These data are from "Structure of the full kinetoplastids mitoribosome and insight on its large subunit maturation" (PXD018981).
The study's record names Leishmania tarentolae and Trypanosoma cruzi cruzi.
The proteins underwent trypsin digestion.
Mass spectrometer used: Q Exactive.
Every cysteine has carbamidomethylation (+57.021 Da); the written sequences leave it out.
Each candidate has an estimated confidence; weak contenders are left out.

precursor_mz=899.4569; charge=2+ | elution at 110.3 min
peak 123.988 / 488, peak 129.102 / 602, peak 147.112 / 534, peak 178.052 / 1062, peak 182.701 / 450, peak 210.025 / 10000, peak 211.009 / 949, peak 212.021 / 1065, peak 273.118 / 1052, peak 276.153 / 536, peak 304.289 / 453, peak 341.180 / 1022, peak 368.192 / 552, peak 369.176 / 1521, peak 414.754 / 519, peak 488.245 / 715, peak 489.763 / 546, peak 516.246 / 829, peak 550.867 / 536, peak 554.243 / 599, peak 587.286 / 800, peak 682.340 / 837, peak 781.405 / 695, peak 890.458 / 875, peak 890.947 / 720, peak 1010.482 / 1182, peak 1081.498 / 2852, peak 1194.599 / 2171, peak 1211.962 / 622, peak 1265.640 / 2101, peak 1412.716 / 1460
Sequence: QGSLFAIANDVKYDEK
Match confidence: almost certain
Modifications: none
Theoretical neutral mass: 1796.8945 Da
Precursor error: +2.7 ppm
Intensity explained: 52%
Backbone bonds with an ion: 11 of 15
Order not fixed by the main ion series: Q1-S3, N9-D10, Y13-D14
Peak labels: 147.112 is y1, 276.153 is y2, 554.243 is y4, 682.340 is y5, 781.405 is y6, 1010.482 is y8, 1081.498 is y9, 1194.599 is y10, 1265.640 is y11, 1412.716 is y12, 273.118 is b3, 129.102 is y1-18, 368.192 is b4-18, 369.176 is b4-17, 516.246 is b5-17, 587.286 is b6-17, 890.458 is precursor-18^2, 890.947 is precursor-17^2